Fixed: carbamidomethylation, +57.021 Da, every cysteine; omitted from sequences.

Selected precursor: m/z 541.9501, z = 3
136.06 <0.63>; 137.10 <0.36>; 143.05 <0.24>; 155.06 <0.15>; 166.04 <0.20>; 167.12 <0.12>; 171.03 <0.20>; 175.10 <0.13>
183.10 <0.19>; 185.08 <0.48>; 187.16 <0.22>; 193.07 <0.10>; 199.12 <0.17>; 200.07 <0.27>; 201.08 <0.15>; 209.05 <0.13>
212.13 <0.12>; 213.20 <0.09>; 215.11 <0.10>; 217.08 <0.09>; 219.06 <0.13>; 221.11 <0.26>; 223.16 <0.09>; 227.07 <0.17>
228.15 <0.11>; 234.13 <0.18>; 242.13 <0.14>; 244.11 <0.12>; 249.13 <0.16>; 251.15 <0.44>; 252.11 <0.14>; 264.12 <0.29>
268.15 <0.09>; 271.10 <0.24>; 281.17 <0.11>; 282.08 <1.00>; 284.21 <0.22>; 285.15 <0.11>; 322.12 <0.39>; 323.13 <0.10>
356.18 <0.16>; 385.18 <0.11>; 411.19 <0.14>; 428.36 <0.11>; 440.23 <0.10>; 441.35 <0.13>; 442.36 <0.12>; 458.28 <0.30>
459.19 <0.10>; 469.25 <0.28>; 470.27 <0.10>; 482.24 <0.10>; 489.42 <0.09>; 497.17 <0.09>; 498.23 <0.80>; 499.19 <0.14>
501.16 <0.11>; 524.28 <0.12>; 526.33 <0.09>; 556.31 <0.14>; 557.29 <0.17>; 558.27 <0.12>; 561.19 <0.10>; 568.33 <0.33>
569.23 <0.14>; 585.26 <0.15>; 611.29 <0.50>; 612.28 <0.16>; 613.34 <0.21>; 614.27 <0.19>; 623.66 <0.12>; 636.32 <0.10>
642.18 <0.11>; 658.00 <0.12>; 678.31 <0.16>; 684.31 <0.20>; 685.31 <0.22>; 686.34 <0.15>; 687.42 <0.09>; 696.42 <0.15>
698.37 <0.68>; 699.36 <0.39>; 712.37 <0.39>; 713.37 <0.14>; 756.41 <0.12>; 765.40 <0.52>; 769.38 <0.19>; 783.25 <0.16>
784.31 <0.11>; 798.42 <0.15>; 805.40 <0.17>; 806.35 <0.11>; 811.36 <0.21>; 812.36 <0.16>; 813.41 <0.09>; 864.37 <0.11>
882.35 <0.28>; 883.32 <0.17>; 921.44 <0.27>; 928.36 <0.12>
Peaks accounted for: 185.08 -> y1 +R(+10), 282.08 -> y2 +P, 411.19 -> y3 +E, 498.23 -> y4 +S, 611.29 -> y5 +L, 712.37 -> y6 +T, 928.36 -> y8 +DT, 251.15 -> b2 +IH, 322.12 -> b3 +A, 469.25 -> b4 +F, 568.33 -> b5 +V, 696.42 -> b6 +Q, 811.36 -> b7 +D, 264.12 -> y2-H2O, 223.16 -> a2, 678.31 -> b6-H2O or y12-H2O++, 470.27 -> b4 iso1, 499.19 -> y4 iso1, 569.23 -> b5 iso1, 612.28 -> y5 iso1, 713.37 -> y6 iso1
Rank 1: IHAFVQDTTLSEPR(+10)
Reliability: 99%
Lower-ranked matches: nothing close
Mass error: -0.4 ppm; Cleavages seen: 12 of 13; Protein: Cap-specific mRNA (nucleoside-2'-O-)-methyltransferase 1 (CMTR1, Q8N1G2); Measured neutral mass: 1622.828 Da

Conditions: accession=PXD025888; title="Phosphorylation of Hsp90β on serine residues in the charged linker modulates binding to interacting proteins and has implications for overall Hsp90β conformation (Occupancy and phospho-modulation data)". The biological source of the sample is Homo sapiens. The mass spectrometer was Orbitrap Fusion. Fragments were measured at unit resolution, so match them within 0.5 m/z.